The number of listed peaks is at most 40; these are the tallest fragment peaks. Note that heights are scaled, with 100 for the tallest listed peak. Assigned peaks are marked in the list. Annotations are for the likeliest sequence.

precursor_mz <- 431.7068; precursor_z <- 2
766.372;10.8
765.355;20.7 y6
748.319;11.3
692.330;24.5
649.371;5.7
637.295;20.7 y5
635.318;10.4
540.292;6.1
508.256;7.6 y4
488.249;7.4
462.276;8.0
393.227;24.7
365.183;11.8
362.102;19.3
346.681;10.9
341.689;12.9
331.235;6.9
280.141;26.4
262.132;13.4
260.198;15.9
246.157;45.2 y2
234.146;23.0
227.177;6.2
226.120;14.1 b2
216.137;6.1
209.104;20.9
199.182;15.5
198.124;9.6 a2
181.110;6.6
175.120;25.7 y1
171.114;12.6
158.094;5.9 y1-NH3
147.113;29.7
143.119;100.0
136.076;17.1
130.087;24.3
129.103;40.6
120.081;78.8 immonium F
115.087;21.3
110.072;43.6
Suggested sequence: PQEFDAR, confident
Modified residues: none | Error: +1.1 ppm | Bonds covered: 5 of 6 | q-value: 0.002 | Order not fixed by the main ion series: F4-D5

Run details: Cleaved with trypsin. Fragmentation method: HCD.